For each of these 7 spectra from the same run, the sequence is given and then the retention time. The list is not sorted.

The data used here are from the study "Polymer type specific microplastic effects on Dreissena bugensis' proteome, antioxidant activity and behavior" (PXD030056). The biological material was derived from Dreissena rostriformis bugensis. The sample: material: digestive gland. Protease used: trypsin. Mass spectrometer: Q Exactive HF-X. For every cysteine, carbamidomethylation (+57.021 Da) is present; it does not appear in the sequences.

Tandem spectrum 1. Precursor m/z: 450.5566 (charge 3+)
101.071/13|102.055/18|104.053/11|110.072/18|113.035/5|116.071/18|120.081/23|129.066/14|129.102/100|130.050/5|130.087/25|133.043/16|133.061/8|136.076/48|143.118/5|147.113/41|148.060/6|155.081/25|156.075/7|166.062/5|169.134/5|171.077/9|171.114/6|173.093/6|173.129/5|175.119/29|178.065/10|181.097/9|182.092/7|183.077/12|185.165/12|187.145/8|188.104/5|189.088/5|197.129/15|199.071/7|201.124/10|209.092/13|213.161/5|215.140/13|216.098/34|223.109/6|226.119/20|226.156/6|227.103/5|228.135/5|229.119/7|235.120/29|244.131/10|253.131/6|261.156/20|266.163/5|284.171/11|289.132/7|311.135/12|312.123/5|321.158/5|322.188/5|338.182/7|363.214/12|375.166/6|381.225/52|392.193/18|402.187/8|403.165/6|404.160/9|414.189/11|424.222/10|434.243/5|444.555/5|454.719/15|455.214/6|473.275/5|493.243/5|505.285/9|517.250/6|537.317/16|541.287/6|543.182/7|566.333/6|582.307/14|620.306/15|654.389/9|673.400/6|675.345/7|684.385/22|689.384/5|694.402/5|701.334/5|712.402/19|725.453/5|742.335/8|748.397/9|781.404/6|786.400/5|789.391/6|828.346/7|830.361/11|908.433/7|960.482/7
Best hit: QAEICKDIMNK, probability 0.99
Fragment matches: 101.071 is a(1), 102.055 is imm(E), 104.053 is imm(M), 129.102 is y(1)-H2O, 130.087 is y(1)-NH3, 133.043 is imm(C(cam)), 147.113 is y(1), 182.092 is b(2)-H2O, 183.077 is b(2)-NH3, 244.131 is y(2)-NH3, 261.156 is y(2), 311.135 is b(3)-H2O, 312.123 is b(3)-NH3, 375.166 is y(3)-NH3, 392.193 is y(3), 403.165 is internal EIC, 404.160 is internal CKD, 414.189 is b(7)-H2O²⁺, 424.222 is b(4)-H2O, 444.555 is prec-H2O³⁺, 454.719 is y(7)²⁺, 505.285 is y(4), 620.306 is y(5), 748.397 is y(6), 828.346 is b(7)-NH3, 908.433 is y(7)
Eluted at 50.1 min

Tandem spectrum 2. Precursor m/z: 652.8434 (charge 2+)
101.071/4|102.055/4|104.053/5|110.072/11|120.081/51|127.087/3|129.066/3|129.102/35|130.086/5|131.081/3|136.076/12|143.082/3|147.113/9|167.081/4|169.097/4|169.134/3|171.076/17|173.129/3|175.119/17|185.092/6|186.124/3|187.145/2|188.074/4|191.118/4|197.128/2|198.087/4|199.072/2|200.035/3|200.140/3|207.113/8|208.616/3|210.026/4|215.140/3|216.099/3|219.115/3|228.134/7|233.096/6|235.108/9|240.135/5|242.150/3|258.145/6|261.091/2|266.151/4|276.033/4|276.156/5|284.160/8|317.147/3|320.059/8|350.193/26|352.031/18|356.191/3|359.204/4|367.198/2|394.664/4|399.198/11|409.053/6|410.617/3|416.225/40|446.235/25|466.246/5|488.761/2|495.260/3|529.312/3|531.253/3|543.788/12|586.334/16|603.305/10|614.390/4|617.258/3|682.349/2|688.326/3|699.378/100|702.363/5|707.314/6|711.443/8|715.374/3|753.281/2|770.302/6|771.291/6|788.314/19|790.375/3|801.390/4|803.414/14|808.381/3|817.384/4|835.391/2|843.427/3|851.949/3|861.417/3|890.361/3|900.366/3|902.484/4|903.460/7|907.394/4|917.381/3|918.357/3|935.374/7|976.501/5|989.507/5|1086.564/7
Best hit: FAPSVTVHQYR, probability 0.99
Fragment matches: 101.071 is imm(Q), 110.072 is imm(H), 120.081 is imm(F), 136.076 is imm(Y), 175.119 is y(1), 191.118 is a(2), 219.115 is b(2), 266.151 is internal PSV-H2O, 284.160 is internal PSV, 466.246 is y(3), 495.260 is y(8)²⁺, 543.788 is y(9)²⁺, 603.305 is b(6), 702.363 is y(5), 803.414 is y(6), 902.484 is y(7), 989.507 is y(8), 1086.564 is y(9)
Eluted at 55.8 min

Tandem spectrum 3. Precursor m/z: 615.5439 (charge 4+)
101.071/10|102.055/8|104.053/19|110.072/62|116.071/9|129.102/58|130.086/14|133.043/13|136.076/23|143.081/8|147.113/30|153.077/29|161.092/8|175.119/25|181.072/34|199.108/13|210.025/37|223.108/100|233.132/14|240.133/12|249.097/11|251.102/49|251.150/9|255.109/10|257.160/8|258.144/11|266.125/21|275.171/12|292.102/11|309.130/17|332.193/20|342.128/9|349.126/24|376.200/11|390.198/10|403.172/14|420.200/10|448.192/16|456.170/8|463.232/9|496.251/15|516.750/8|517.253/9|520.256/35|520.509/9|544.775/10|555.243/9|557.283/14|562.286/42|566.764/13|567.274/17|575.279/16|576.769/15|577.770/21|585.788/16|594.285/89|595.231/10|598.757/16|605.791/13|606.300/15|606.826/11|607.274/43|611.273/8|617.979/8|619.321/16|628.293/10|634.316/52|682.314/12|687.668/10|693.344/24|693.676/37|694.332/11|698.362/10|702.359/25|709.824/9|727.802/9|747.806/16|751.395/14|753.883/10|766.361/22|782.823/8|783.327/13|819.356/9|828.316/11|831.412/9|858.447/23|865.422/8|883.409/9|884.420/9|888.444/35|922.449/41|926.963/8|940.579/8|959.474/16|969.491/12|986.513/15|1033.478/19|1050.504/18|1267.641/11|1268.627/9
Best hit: SYMPEDNVQKPGPGAHHPENVR, probability 0.99
Fragment matches: 101.071 is imm(Q), 102.055 is imm(E), 104.053 is imm(M), 110.072 is imm(H), 136.076 is imm(Y), 175.119 is y(1), 223.108 is a(2), 251.102 is b(2), 257.160 is y(2)-NH3, 266.125 is internal GAH, 342.128 is internal PED, 376.200 is y(6)²⁺, 456.170 is internal PEDN, 517.253 is internal PGPGAH, 520.256 is y(19)⁴⁺, 520.509 is y(19)⁴⁺+i, 555.243 is internal PEDNV, 557.283 is y(10)²⁺, 585.788 is y(11)²⁺, 617.979 is y(17)³⁺, 634.316 is y(12)²⁺, 693.344 is y(19)³⁺, 693.676 is y(19)³⁺+i, 698.362 is y(13)²⁺, 751.395 is y(6), 753.883 is y(14)-NH3²⁺, 888.444 is y(7), 959.474 is y(8), 1267.641 is y(12)
Eluted at 44.2 min

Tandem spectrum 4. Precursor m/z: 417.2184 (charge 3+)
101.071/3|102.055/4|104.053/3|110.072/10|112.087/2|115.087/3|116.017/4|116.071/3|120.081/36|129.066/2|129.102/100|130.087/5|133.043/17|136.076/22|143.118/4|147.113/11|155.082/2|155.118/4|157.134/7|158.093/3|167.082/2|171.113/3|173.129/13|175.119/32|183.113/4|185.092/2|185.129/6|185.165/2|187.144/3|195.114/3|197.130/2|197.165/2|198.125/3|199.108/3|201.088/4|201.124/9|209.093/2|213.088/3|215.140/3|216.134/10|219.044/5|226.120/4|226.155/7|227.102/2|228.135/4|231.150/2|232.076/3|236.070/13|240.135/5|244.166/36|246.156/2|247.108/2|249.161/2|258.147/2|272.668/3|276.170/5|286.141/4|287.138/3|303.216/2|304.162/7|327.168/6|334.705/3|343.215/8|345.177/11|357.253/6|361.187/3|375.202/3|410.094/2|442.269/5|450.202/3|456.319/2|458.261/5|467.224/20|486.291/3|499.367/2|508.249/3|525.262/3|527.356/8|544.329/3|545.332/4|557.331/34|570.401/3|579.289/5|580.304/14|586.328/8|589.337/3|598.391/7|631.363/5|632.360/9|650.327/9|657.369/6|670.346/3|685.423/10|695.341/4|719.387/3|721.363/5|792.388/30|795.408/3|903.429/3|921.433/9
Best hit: LSKEPDIYER, probability 0.99
Fragment matches: 102.055 is imm(E), 112.087 is imm(R-NH3), 136.076 is imm(Y), 158.093 is y(1)-NH3, 173.129 is a(2), 175.119 is y(1), 183.113 is b(2)-H2O, 201.124 is b(2), 287.138 is y(2)-NH3, 304.162 is y(2), 327.168 is internal SKE-H2O, 345.177 is internal SKE, 450.202 is y(3)-NH3, 458.261 is b(4), 467.224 is y(3), 525.262 is y(8)²⁺, 580.304 is y(4), 670.346 is b(6), 695.341 is y(5), 792.388 is y(6), 903.429 is y(7)-H2O, 921.433 is y(7)
Probably mixed in: FKAELPK [z=2] - 147.113 is y(1), 244.166 is y(2), 276.170 is b(2), 486.291 is y(4), 557.331 is y(5), 589.337 is b(5), 685.423 is y(6)
Eluted at 45.9 min

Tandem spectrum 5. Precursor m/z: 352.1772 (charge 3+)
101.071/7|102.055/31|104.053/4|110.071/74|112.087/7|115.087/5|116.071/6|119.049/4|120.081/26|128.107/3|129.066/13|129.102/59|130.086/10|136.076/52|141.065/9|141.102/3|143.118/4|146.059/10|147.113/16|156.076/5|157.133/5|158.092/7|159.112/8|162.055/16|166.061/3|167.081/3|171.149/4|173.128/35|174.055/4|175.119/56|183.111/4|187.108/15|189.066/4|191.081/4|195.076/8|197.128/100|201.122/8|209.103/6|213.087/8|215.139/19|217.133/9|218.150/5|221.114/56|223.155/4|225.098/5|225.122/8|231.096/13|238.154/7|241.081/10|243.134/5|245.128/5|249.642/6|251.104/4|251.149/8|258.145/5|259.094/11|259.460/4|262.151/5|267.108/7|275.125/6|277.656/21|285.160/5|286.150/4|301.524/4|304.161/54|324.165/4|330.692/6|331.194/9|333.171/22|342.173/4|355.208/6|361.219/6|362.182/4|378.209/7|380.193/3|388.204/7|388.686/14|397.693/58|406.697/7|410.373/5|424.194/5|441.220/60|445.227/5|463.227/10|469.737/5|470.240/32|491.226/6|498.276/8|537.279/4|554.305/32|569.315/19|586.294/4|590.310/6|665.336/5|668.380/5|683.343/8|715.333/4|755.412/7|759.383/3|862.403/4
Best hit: ELEELHER, probability 0.99
Fragment matches: 102.055 is a(1), 110.071 is imm(H), 112.087 is imm(R-NH3), 158.092 is y(1)-NH3, 175.119 is y(1), 215.139 is a(2), 221.114 is y(3)²⁺, 223.155 is internal LH-CO, 225.122 is b(2)-H2O, 231.096 is internal EE-CO, 241.081 is internal EE-H2O, 243.134 is b(2), 251.149 is internal LH, 259.094 is internal EE, 267.108 is internal HE, 277.656 is y(4)²⁺, 286.150 is y(2)-H2O, 304.161 is y(2), 333.171 is y(5)-H2O²⁺, 342.173 is y(5)²⁺, 362.182 is internal ELH-H2O, 380.193 is internal ELH, 397.693 is y(6)-H2O²⁺, 406.697 is y(6)²⁺, 424.194 is y(3)-NH3, 441.220 is y(3), 537.279 is y(4)-NH3, 554.305 is y(4), 665.336 is y(5)-H2O, 683.343 is y(5)
Eluted at 38.4 min

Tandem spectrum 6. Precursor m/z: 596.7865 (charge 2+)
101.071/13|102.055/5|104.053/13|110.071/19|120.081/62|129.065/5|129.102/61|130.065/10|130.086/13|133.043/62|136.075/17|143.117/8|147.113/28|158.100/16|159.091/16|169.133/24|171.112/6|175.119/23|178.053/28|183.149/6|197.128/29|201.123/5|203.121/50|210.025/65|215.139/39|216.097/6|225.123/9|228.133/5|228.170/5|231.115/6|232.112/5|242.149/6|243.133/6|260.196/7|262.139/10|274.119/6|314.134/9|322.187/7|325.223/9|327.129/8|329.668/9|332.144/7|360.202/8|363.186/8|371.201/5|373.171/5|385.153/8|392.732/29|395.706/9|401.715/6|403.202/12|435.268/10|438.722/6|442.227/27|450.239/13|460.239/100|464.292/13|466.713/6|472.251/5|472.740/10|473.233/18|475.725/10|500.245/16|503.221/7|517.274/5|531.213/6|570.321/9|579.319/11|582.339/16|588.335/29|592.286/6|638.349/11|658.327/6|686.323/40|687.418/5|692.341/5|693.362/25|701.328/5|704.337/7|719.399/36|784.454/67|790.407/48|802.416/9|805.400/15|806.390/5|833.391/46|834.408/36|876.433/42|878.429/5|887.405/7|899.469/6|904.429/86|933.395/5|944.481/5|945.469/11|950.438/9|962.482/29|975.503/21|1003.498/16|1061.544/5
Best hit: EICPNDGFLK, probability 0.99
Fragment matches: 102.055 is a(1), 120.081 is imm(F), 129.102 is y(1)-H2O, 130.086 is y(1)-NH3, 133.043 is imm(C(cam)), 147.113 is y(1), 215.139 is a(2), 225.123 is b(2)-H2O, 243.133 is b(2), 260.196 is y(2), 385.153 is b(3)-H2O, 395.706 is y(7)²⁺, 464.292 is y(4), 466.713 is y(8)-H2O²⁺, 475.725 is y(8)²⁺, 579.319 is y(5), 693.362 is y(6), 790.407 is y(7), 933.395 is b(8), 950.438 is y(8)
Probably mixed in: VRDEWFAVPVKPTDK [z=3] - 262.139 is y(2), 363.186 is y(3), 371.201 is b(3), 460.239 is y(4), 500.245 is b(4), 588.335 is y(5), 686.323 is b(5), 784.454 is y(7), 833.391 is b(6), 904.429 is b(7), 1003.498 is b(8)
Eluted at 78.0 min

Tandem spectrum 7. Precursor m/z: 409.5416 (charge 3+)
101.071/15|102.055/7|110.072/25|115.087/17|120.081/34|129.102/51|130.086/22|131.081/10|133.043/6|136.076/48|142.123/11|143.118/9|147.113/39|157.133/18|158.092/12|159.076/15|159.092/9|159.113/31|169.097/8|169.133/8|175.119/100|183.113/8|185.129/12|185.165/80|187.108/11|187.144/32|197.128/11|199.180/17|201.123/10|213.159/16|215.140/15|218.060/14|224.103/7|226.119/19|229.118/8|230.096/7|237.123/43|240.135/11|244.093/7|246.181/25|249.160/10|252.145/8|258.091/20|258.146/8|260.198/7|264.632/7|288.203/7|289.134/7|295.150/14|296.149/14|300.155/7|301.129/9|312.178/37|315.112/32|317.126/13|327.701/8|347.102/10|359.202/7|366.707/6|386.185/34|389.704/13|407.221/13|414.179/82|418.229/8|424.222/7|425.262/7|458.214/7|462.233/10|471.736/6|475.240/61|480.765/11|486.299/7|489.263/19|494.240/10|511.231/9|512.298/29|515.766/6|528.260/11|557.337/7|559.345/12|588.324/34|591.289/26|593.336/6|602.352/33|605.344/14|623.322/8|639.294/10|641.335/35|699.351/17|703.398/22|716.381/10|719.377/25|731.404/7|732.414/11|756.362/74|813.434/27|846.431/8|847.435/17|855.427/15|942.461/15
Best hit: PCGVPQIYHR, probability 0.99
Fragment matches: 101.071 is imm(Q), 110.072 is imm(H), 133.043 is imm(C(cam)), 136.076 is imm(Y), 158.092 is y(1)-NH3, 175.119 is y(1), 230.096 is a(2), 258.091 is b(2), 295.150 is y(2)-NH3, 312.178 is y(2), 315.112 is b(3), 317.126 is internal CGV, 386.185 is a(4), 407.221 is y(6)²⁺, 414.179 is b(4), 458.214 is y(3)-NH3, 475.240 is y(3), 511.231 is b(5), 588.324 is y(4), 639.294 is b(6), 699.351 is y(5)-NH3, 716.381 is y(5), 813.434 is y(6)
Eluted at 54.0 min